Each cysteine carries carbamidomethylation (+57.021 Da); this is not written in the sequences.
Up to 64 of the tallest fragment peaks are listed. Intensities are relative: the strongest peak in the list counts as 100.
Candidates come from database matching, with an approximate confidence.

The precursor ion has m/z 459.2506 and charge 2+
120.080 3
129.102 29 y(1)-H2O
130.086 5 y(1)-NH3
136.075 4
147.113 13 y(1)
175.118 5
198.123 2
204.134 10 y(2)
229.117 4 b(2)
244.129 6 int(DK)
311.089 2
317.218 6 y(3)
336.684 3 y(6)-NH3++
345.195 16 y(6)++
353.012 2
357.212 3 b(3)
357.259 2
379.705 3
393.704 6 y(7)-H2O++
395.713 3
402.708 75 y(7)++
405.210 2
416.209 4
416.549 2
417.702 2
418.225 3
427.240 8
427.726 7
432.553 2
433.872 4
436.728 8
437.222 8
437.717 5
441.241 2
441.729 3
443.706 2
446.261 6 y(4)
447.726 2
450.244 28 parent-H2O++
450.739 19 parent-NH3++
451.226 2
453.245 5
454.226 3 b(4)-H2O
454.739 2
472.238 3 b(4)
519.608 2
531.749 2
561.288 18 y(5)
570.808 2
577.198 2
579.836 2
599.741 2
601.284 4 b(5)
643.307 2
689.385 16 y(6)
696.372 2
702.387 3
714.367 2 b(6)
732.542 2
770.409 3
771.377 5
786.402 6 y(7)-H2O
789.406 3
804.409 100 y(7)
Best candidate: IDKDELGK
Confidence: confident, 99%
Elemental formula: C39H68N10O15
Error: +0.1 ppm
Cleavages seen: 7 of 7
Neutral mass: 916.487 Da

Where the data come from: Experimental condition: run type: standard. The experiment used HCD for fragmentation. Origin: chemical peptide synthesis.